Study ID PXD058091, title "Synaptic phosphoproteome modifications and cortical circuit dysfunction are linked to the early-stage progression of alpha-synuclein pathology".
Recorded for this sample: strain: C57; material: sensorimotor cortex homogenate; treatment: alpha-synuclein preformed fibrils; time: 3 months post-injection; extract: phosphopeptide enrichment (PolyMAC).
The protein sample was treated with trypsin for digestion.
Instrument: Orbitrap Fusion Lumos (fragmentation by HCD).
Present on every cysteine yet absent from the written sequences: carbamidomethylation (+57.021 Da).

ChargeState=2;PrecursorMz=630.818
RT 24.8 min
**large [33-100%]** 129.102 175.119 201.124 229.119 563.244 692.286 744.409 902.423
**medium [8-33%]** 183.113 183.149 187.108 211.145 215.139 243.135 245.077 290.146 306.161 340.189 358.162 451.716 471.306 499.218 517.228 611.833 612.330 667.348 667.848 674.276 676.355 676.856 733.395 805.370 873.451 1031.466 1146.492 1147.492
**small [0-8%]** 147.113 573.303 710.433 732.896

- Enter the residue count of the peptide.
  It has 11 residues.

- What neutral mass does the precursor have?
  It is 1259.621 Da, since (m/z − 1.00728) × 2 gives that value.

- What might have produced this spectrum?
  DGSKEPIVEMR, confident

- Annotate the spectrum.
  175.119 is y1, 306.161 is y2, 340.189 is EPI internal, 499.218 is b5-H2O, 517.228 is b5, 573.303 is y10++, 744.409 is y6, 873.451 is y7
Likely also present: IDEPLEGSEDR, 2+, precursor 630.29. Ions: 229.119 is b2, 290.146 is y2, 358.162 is b3, 563.244 is y5, 692.286 is y6, 805.370 is y7, 902.423 is y8, 1031.466 is y9, 1146.492 is y10